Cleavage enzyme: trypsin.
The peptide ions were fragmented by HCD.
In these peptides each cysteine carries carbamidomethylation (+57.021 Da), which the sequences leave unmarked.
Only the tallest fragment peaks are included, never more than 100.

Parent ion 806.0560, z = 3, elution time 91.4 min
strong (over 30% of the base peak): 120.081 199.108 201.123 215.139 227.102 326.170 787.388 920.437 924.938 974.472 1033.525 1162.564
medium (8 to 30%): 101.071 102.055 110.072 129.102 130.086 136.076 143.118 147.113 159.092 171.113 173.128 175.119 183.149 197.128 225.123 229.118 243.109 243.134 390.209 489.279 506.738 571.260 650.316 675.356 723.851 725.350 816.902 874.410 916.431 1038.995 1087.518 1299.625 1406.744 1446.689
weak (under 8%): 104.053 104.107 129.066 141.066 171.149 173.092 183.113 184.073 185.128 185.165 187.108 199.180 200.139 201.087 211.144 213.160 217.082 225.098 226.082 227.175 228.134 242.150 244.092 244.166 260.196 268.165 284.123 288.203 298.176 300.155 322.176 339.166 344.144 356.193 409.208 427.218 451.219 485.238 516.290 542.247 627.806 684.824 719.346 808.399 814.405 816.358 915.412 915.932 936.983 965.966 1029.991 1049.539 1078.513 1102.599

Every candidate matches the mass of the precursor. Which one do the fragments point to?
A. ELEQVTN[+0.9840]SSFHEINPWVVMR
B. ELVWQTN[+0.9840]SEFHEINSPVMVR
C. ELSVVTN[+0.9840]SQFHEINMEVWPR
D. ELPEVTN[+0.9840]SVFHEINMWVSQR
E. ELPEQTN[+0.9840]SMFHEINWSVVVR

D fits best. The b and y ions that match come to 3 for A, 3 for B, 4 for C, 19 for D and 5 for E.

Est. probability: 99%
Labelled peaks:
- 227.102: internal PE
- 215.139: a2
- 974.472: y16++
- 924.938: y15++
- 199.108: internal PE-CO
- 120.081: F immonium
- 326.170: internal PEV
- 201.123: internal VT
- 1033.525: y8
- 920.437: y7
- 1162.564: y9
- 725.350: y18+++
- 874.410: y14++
- 1087.518: y18++
- 816.902: y13++
- 1299.625: y10
- 243.134: b2
- 175.119: y1
- 1038.995: y17++
- 390.209: y3
- 110.072: H immonium
- 650.316: y10++
- 229.118: internal EV
- 675.356: y5
- 916.431: y15-NH3++
- 159.092: W immonium
- 489.279: y4
- 173.128: internal VT-CO
- 225.123: b2-H2O
- 183.149: internal LP-CO
- 102.055: a1
- 723.851: y11++
- 101.071: Q immonium
- 1446.689: y11
- 542.247: internal PEVTN[+0.9840]
- 1029.991: y17-H2O++
- 183.113: internal VT-H2O
- 211.144: internal LP
- 1078.513: y18-H2O++
- 427.218: internal PEVT
- 915.932: y15-H2O++
- 104.053: M immonium
- 228.134: internal IN
- 451.219: b4-H2O
- 187.108: internal SV
- 322.176: b3-H2O
- 965.966: y16-NH3++
- 200.139: internal IN-CO
- 627.806: b11++
- 217.082: internal TN[+0.9840]